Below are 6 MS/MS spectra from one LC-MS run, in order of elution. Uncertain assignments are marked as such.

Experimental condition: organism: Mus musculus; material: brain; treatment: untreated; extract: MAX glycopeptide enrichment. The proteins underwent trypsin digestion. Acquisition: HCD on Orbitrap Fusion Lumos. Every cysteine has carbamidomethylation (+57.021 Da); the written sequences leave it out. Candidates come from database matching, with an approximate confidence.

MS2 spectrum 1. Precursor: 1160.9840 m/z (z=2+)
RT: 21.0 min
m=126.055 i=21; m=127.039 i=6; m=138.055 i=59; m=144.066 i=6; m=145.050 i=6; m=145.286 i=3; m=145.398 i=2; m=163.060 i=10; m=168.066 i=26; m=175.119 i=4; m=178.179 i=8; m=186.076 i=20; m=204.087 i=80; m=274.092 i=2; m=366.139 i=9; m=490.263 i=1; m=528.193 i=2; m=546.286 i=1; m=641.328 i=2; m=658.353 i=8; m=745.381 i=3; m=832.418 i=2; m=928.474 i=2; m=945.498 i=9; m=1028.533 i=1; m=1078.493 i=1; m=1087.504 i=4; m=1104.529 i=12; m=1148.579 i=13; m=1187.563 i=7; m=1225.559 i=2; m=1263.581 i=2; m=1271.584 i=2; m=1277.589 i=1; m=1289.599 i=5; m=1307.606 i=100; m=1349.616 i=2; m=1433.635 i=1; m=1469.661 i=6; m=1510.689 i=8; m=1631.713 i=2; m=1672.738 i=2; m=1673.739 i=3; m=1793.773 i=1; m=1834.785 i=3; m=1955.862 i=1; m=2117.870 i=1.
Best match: TGN(HexNAc2Hex5)SSPASVER (0.90)
Mods: an N-glycan of composition HexNAc2Hex5 on N3
Backbone bonds with an ion: 5 of 10
Annotated peaks:
- 1307.606: Y1
- 204.087: HexNAc oxonium
- 138.055: HexNAc fragment oxonium
- 168.066: HexNAc-2H2O oxonium
- 186.076: HexNAc-H2O oxonium
- 1104.529: Y0
- 366.139: HexHexNAc oxonium
- 1510.689: Y2
- 658.353: y6
- 144.066: HexNAc fragment oxonium
- 175.119: y1
- 1834.785: Y4
- 745.381: y7
- 1673.739: Y3 M+1
- 1672.738: Y3
- 832.418: y8
- 528.193: Hex2HexNAc oxonium
- 641.328: y6-NH3
- 490.263: y4

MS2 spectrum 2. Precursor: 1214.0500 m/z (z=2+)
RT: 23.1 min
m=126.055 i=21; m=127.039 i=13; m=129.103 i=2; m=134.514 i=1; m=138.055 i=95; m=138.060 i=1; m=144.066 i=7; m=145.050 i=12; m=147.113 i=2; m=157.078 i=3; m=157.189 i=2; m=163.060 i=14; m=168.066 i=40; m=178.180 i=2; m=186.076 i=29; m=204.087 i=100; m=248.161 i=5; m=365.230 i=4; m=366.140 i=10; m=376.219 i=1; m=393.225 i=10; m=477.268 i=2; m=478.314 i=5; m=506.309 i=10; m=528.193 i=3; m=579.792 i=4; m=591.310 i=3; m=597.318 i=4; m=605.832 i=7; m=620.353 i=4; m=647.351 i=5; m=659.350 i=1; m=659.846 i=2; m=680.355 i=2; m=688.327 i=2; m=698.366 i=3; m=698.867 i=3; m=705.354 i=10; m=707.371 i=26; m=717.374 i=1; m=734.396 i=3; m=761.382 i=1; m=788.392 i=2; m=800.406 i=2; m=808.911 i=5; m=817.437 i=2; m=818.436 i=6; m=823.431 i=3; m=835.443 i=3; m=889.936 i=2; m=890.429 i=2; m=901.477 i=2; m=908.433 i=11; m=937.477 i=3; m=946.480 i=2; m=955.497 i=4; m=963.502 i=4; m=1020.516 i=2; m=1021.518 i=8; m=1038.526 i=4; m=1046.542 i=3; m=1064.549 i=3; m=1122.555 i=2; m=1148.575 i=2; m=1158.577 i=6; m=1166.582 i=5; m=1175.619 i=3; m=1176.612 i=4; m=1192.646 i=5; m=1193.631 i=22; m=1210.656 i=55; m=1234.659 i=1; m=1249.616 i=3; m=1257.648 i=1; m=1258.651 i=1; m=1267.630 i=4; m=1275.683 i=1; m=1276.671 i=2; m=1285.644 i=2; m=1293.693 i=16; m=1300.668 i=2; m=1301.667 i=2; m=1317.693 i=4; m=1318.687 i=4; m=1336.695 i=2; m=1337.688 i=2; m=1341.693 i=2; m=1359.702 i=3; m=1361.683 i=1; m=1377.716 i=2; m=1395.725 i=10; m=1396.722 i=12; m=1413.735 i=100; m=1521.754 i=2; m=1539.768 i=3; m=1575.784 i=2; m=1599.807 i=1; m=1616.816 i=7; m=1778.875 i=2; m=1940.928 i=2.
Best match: VGVHIN(HexNAc2Hex5)NTQTK (0.90)
Mods: an N-glycan of composition HexNAc2Hex5 on N6
Backbone bonds with an ion: 8 of 10
Annotated peaks:
- 204.087: HexNAc oxonium
- 1413.735: Y1
- 138.055: HexNAc fragment oxonium
- 1210.656: Y0
- 168.066: HexNAc-2H2O oxonium
- 186.076: HexNAc-H2O oxonium
- 707.371: Y1^2
- 393.225: b4
- 366.140: HexHexNAc oxonium
- 506.309: b5
- 705.354: y6
- 605.832: Y0^2
- 1616.816: Y2
- 144.066: HexNAc fragment oxonium
- 818.436: y7
- 808.911: Y2^2
- 248.161: y2
- 478.314: a5
- 963.502: b9
- 620.353: b6
- 365.230: a4
- 955.497: y8
- 835.443: b8
- 734.396: b7
- 591.310: y5
- 1064.549: b10
- 1046.542: b10-H2O
- 528.193: Hex2HexNAc oxonium
- 946.480: b9-NH3
- 688.327: y6-NH3
- 147.113: y1
- 1778.875: Y3
- 129.103: a2
- 817.437: b8-H2O
- 477.268: y4
- 1940.928: Y4
- 889.936: Y3^2
- 376.219: y3
- 717.374: b7-NH3

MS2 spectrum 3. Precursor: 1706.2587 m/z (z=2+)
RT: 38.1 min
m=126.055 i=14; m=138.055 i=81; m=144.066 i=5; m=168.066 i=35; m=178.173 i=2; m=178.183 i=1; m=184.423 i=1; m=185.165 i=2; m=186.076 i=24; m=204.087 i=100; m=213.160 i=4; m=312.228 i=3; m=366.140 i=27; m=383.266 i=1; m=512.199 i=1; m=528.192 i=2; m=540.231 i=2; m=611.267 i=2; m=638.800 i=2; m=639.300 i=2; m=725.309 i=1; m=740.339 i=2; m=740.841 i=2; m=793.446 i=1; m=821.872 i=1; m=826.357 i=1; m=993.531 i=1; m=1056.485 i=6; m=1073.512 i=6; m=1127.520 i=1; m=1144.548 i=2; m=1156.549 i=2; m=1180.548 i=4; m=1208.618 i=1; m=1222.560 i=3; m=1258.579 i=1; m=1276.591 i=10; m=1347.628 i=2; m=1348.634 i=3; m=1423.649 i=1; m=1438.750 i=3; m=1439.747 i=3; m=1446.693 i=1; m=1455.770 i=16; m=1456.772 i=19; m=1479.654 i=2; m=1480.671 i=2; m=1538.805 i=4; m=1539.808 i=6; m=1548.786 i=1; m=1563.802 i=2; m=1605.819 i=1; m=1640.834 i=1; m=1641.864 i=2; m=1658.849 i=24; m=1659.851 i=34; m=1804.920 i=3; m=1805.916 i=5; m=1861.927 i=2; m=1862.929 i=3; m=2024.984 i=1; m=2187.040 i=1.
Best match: VLVAPPSEEANTTK carrying about 1956 Da of N-glycan of unsettled composition (0.90)
Annotated peaks:
- 204.087: HexNAc oxonium
- 138.055: HexNAc fragment oxonium
- 168.066: HexNAc-2H2O oxonium
- 1659.851: Y1 M+1
- 366.140: HexHexNAc oxonium
- 186.076: HexNAc-H2O oxonium
- 1658.849: Y1
- 1456.772: Y0 M+1
- 1455.770: Y0
- 1056.485: y10-NH3
- 1073.512: y10
- 144.066: HexNAc fragment oxonium
- 1805.916: Y1+Fuc M+1
- 213.160: b2
- 1862.929: Y2 M+1
- 312.228: b3
- 1804.920: Y1+Fuc
- 528.192: Hex2HexNAc oxonium
- 1144.548: y11
- 1861.927: Y2
- 540.231: int PPSEE
- 611.267: int PPSEEA
- 185.165: a2
- 1127.520: y11-NH3
- 512.199: HexHexNAcFuc oxonium
- 1208.618: b12
- 383.266: b4
- 993.531: b10
- 793.446: b8

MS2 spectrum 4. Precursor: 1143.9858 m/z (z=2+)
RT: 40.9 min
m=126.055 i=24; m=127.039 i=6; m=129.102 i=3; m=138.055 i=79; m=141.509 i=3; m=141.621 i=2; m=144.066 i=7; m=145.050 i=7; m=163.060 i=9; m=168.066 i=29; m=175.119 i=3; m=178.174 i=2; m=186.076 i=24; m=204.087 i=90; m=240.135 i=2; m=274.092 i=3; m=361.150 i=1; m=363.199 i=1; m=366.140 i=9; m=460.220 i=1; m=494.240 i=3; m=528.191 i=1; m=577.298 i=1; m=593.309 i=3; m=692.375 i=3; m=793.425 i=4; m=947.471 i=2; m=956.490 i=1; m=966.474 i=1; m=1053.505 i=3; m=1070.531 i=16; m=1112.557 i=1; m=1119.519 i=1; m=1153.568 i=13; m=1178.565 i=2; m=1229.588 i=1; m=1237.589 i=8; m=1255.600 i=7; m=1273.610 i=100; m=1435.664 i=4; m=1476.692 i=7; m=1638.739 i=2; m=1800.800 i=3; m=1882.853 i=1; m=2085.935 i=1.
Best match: N(HexNAc2Hex5)YTVVMSTR (0.90)
Mods: an N-glycan of composition HexNAc2Hex5 on N1
Backbone bonds with an ion: 7 of 8
Annotated peaks:
- 1273.610: Y1
- 204.087: HexNAc oxonium
- 138.055: HexNAc fragment oxonium
- 168.066: HexNAc-2H2O oxonium
- 186.076: HexNAc-H2O oxonium
- 1070.531: Y0
- 366.140: HexHexNAc oxonium
- 144.066: HexNAc fragment oxonium
- 1476.692: Y2
- 793.425: y7
- 593.309: y5
- 494.240: y4
- 175.119: y1
- 692.375: y6
- 1800.800: Y4
- 1638.739: Y3
- 528.191: Hex2HexNAc oxonium
- 956.490: y8
- 363.199: y3
- 577.298: b5
- 361.150: b3-H2O
- 460.220: b4-H2O

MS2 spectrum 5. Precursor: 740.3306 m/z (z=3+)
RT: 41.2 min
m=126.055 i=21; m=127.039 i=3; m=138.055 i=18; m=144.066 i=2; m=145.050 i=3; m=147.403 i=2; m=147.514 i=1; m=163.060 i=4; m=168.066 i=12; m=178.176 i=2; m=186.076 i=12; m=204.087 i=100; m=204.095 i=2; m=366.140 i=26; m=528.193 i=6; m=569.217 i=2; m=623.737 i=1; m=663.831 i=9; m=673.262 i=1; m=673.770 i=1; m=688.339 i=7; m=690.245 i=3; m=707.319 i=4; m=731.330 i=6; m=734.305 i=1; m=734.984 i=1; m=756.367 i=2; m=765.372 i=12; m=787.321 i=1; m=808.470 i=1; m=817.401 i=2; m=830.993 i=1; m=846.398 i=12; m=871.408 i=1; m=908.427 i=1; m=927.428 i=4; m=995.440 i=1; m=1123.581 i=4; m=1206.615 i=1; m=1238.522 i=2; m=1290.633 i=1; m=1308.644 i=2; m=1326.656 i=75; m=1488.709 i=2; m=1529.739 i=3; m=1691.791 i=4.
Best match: no confident match

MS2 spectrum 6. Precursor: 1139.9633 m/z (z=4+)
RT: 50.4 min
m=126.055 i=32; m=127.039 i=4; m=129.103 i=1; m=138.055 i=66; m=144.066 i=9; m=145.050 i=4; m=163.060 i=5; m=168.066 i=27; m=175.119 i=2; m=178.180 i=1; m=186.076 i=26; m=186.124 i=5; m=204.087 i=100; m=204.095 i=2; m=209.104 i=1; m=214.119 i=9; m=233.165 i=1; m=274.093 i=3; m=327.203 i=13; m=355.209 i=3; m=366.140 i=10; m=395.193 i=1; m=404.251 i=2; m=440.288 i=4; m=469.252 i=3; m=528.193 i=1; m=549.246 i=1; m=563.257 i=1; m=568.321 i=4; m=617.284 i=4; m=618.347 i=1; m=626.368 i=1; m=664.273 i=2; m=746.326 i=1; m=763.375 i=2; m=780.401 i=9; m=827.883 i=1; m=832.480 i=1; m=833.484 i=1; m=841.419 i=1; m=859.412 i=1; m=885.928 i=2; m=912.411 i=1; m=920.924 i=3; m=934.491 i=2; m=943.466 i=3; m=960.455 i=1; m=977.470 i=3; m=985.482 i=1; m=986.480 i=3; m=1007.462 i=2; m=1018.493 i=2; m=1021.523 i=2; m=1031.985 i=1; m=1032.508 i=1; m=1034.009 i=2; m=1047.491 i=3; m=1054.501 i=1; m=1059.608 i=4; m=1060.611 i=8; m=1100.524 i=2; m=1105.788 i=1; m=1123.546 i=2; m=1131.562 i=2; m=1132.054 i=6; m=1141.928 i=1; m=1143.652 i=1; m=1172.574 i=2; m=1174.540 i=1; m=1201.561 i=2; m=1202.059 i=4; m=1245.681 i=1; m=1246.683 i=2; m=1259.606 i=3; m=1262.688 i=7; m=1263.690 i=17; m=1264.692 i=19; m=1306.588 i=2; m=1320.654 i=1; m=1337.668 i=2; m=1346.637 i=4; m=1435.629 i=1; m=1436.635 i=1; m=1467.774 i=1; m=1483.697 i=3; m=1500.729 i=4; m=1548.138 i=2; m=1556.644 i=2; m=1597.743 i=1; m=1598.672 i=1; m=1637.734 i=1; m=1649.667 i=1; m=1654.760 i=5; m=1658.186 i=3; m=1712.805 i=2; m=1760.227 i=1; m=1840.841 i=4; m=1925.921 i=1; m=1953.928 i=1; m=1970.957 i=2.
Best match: AIDYCSFGNHSCQHECVSTLEGPQCR, glycosylated (about 1445 Da of glycan, composition uncertain) (0.90)
Annotated peaks:
- 204.087: HexNAc oxonium
- 138.055: HexNAc fragment oxonium
- 168.066: HexNAc-2H2O oxonium
- 186.076: HexNAc-H2O oxonium
- 366.140: HexHexNAc oxonium
- 144.066: HexNAc fragment oxonium
- 617.284: y5
- 1658.186: Y1^2
- 1047.491: y9
- 1306.588: y11
- 175.119: y1
- 1556.644: Y0^2
- 528.193: Hex2HexNAc oxonium
- 960.455: y8
- 1436.635: y12 M+1
- 746.326: y6
- 1435.629: y12
- 1105.788: Y1^3
- 859.412: y7